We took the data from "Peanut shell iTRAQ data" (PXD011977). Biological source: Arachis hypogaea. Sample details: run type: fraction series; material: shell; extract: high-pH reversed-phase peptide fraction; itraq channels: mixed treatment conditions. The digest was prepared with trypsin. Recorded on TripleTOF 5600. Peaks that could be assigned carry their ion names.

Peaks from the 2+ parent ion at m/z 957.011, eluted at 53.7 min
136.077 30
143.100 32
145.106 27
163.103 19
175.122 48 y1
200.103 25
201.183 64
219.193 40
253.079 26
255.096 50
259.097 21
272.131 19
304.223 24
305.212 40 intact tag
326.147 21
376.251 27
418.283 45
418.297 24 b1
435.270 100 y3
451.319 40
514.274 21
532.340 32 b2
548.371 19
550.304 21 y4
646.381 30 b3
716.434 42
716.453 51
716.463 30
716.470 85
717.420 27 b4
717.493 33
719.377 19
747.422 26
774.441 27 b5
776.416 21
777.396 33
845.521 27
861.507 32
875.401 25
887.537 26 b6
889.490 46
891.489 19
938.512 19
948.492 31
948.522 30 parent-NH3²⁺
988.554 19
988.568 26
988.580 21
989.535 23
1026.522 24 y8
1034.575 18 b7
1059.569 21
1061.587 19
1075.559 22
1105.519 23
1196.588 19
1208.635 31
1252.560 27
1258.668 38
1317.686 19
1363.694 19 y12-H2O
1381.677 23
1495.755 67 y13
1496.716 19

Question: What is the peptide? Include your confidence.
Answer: [+304.2054]-LNNAGIFTVEDFLR
Reliability: almost certain, 99%
Lower-ranked matches: none

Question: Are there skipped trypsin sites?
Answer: None.

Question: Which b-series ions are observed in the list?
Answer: b1, b2, b3, b4, b5, b6 and b7.

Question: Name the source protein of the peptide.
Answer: Calmodulin-binding protein 60 B (Ahy_B01g055097, A0A445AV84), residues 323 to 336; number of other genes with the same peptide: 1.